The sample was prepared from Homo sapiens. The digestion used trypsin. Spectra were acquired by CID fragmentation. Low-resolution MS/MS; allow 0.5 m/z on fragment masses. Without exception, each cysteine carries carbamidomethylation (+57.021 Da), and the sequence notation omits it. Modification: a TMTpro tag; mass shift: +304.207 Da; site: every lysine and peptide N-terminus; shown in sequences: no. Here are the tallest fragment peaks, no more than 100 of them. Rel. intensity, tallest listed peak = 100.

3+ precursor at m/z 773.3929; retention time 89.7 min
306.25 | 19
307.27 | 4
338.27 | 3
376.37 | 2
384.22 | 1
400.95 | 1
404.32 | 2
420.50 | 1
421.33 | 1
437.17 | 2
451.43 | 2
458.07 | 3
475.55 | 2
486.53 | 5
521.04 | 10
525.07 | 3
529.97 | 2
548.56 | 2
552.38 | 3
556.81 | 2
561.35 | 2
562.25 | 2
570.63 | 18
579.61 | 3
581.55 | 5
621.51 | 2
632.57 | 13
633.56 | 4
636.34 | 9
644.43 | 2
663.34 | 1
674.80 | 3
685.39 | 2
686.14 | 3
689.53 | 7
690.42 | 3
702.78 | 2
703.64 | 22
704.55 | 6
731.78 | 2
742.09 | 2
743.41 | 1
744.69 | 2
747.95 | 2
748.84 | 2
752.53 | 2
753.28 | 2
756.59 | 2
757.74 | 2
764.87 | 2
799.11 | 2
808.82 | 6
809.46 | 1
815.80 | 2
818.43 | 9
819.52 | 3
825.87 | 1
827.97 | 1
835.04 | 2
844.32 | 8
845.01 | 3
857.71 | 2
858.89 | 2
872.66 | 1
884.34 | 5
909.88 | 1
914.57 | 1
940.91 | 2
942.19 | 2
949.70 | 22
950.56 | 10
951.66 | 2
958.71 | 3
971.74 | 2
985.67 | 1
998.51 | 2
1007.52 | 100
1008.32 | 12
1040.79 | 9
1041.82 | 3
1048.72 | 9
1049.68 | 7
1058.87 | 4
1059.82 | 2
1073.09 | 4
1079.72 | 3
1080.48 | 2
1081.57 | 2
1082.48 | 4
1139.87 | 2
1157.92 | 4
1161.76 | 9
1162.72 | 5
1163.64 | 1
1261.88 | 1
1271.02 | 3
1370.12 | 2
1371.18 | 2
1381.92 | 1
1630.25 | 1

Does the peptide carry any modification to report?
Nope.

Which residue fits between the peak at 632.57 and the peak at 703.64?
Observed 71.07, residue mass 71.04, matched to alanine (A).

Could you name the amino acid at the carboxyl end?
Arginine, symbol R.

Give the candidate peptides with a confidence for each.
VLDAPGGGSVLVMEHMDMR - very strong

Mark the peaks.
b4 = 703.64; y7 or b16^2 = 949.70; y2 = 306.25; b10-H2O^2 = 570.63; b3 = 632.57; b9-H2O^2 = 521.04; b11^2 = 636.34; y8 = 1048.72; y6 = 818.43; y9 = 1161.76; b9-H2O = 1040.79; y16^2 = 844.32; y5 = 689.53; y8+i = 1049.68; b4+i = 704.55; y15^2 = 808.82; y9+i = 1162.72; y9^2 = 581.55; b15^2 = 884.34; b9 = 1058.87; b3+i = 633.56; b10 = 1157.92; b10^2 = 579.61; b9-H2O+i = 1041.82; y4 = 552.38; b11 = 1271.02; y11^2 = 674.80; y8^2 = 525.07; y5+i = 690.42; y6+i = 819.52; y7^2 = 475.55; b6 = 857.71; b12 = 1370.12; b9^2 = 529.97; b9+i = 1059.82; b6+i = 858.89

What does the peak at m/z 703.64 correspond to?
The identity of the m/z 703.64 peak is b4: the first 4 residues (VLDA), charge 1+.

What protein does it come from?
Ketosamine-3-kinase (FN3KRP, Q9HA64), residues 76 to 94.